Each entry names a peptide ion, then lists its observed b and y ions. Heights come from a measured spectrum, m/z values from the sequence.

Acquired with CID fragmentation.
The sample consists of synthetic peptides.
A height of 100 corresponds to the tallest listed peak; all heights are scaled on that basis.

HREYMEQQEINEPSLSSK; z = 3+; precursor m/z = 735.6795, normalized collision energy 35
212.11  1% [b3++];
234.14  1% [y2];
261.15  1% [y5++];
293.64  1% [b4++];
294.17  3% [b2];
321.18  7% [y3];
359.16  2% [b5++];
374.20  1% [y7++];
423.21  2% [b3];
423.68  8% [b6++];
431.22  1% [y8++];
434.26  3% [y4];
487.71  22% [b7++];
487.76  22% [y9++];
521.29  3% [y5];
551.74  52% [b8++];
552.28  52% [y10++];
586.27  6% [b4];
616.26  100% [b9++];
616.31  100% [y11++];
618.35  55% [y6];
672.80  88% [b10++];
680.34  4% [y12++];
717.31  23% [b5];
729.83  10% [b11++];
744.86  1% [y13++];
747.39  11% [y7];
794.35  61% [b12++];
810.38  2% [y14++];
842.87  2% [b13++];
846.36  16% [b6];
861.43  58% [y8];
886.39  2% [b14++];
891.91  3% [y15++];
942.93  12% [b15++];
956.44  3% [y16++];
974.41  41% [b7];
974.52  41% [y9];
986.45  10% [b16++];
1034.49  2% [y17++];
1102.47  4% [b8];
1103.56  20% [y10];
1231.52  7% [b9];
1231.62  7% [y11];
1344.60  2% [b10];
1359.68  1% [y12];
1458.64  1% [b11];
1488.72  1% [y13];
1587.69  1% [b12];
1782.82  1% [y15]

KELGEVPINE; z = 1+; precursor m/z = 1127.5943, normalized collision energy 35
371.23  2% [b3];
375.19  1% [y3];
428.25  1% [b4];
472.24  16% [y4];
557.29  5% [b5];
571.31  6% [y5];
656.36  100% [b6];
700.35  1% [y6];
753.41  3% [b7];
757.37  1% [y7];
866.50  21% [b8];
870.46  6% [y8];
980.54  23% [b9];
999.50  3% [y9]

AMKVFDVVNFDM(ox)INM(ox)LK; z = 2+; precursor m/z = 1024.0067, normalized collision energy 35
331.18  4% [b3];
407.23  8% [y3];
430.25  31% [b4];
521.28  19% [y4];
522.25  8% [y8++];
576.30  3% [b10++];
577.32  24% [b5];
579.27  2% [y9++];
633.81  3% [b11++];
634.36  11% [y5];
678.34  1% [y11++];
692.34  49% [b6];
707.33  11% [b12++];
735.85  3% [y12++];
781.39  37% [y6];
791.41  48% [b7];
858.92  1% [y14++];
890.48  73% [b8];
894.41  8% [b15++];
896.42  41% [y7];
950.95  6% [b16++];
988.49  8% [y16++];
1004.52  18% [b9];
1043.49  23% [y8];
1151.59  23% [b10];
1157.53  100% [y9];
1256.60  66% [y10];
1266.62  35% [b11];
1355.67  47% [y11];
1413.65  7% [b12];
1470.70  36% [y12];
1526.74  14% [b13];
1617.77  30% [y13];
1640.78  9% [b14];
1716.83  10% [y14];
1787.82  3% [b15];
1844.93  1% [y15];
1900.90  3% [b16]

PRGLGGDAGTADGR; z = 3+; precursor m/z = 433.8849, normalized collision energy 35
156.09  1% [b3++];
174.09  1% [y3++];
175.12  4% [y1];
209.61  2% [y4++];
232.14  11% [y2];
241.15  1% [b5++];
254.16  1% [b2];
260.13  9% [y5++];
288.64  6% [y6++];
311.18  2% [b3];
324.16  4% [y7++];
327.17  31% [b7++];
347.17  41% [y3];
362.69  68% [b8++];
391.20  33% [b9++];
410.18  9% [y9++];
418.20  100% [y4];
438.69  1% [y10++];
441.73  12% [b10++];
477.24  21% [b11++];
481.29  6% [b5];
495.24  6% [y11++];
519.25  21% [y5];
523.75  3% [y12++];
534.76  10% [b12++];
538.31  7% [b6];
576.27  40% [y6];
647.31  6% [y7];
653.34  15% [b7];
724.37  13% [b8];
762.34  1% [y8];
781.40  8% [b9];
819.36  1% [y9];
882.44  1% [b10];
1068.51  1% [b12]

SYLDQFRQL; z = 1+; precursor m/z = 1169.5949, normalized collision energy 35
364.19  2% [b3];
416.26  2% [y3];
479.21  1% [b4];
563.33  4% [y4];
607.27  2% [b5];
691.39  100% [y5];
754.34  4% [b6];
806.42  5% [y6];
910.44  29% [b7];
919.50  1% [y7];
1038.50  13% [b8];
1082.56  1% [y8]

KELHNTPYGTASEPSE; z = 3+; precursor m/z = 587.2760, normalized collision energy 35
186.12  1% [b3++];
235.09  3% [y2];
254.65  1% [b4++];
258.14  1% [b2];
311.67  1% [b5++];
332.15  21% [y3];
362.19  1% [b6++];
371.23  1% [b3];
410.72  1% [b7++];
461.19  1% [y4];
492.25  3% [b8++];
508.29  1% [b4];
520.76  1% [b9++];
548.22  1% [y5];
571.29  2% [b10++];
606.80  2% [b11++];
619.26  1% [y6];
622.33  1% [b5];
650.32  3% [b12++];
695.30  1% [y13++];
714.84  100% [b13++];
720.30  1% [y7];
723.38  3% [b6];
751.84  2% [y14++];
763.37  8% [b14++];
777.33  1% [y8];
806.88  46% [b15++];
816.36  14% [y15++];
820.43  1% [b7];
940.39  1% [y9];
983.49  1% [b8];
1037.44  1% [y10];
1040.52  1% [b9];
1138.49  1% [y11];
1141.56  1% [b10];
1212.60  1% [b11];
1428.68  1% [b13]

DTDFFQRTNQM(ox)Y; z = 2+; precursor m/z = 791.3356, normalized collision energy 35
217.08  1% [b2];
329.12  21% [y2];
332.11  8% [b3];
457.18  7% [y3];
479.18  10% [b4];
506.23  1% [b8++];
552.25  2% [y8++];
563.25  2% [b9++];
571.22  15% [y4];
626.25  27% [b5];
627.28  16% [b10++];
672.27  17% [y5];
683.30  24% [y10++];
700.80  100% [b11++];
733.82  2% [y11++];
754.30  15% [b6];
828.37  38% [y6];
910.41  30% [b7];
956.43  31% [y7];
1011.45  25% [b8];
1103.49  25% [y8];
1125.50  22% [b9];
1250.56  3% [y9];
1253.55  33% [b10];
1365.59  1% [y10];
1400.59  1% [b11]